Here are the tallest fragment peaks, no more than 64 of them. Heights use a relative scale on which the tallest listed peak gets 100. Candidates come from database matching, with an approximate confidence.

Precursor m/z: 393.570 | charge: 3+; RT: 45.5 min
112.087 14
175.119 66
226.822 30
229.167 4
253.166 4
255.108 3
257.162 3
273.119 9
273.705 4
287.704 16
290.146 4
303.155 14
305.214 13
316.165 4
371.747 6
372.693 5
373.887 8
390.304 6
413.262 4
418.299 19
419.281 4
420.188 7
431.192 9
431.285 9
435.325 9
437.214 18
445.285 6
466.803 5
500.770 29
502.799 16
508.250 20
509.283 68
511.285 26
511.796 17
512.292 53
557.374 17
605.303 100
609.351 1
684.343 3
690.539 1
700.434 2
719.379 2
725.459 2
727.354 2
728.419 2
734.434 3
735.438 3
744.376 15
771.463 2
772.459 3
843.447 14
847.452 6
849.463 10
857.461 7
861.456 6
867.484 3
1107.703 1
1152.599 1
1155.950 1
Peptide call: (+304.21)-LRPAFDR
How sure: secure
Molecular formula: C47[13C]7H88N14[15N]2O13 | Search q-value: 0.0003 | Observed mass: 1177.688 Da | Residues the ladder does not order: none
Fragment assignments:
175.119	y1
290.146	y2
437.214	y3
508.250	y4
605.303	y5
303.155	y5++
418.299	b1
287.704	b2++
371.747	b4++
445.285	b5++
502.799	b6++
273.119	y2-NH3
420.188	y3-NH3
744.376	y6-NH3
372.693	y6-NH3++
557.374	b2-NH3
725.459	b4-NH3
390.304	a1
316.165	internal-PAF
431.192	internal-PAFD
112.087	immonium R-NH3
305.214	cleaved tag

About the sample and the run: The proteins had been digested by trypsin. The measurements were made on Orbitrap Fusion Lumos.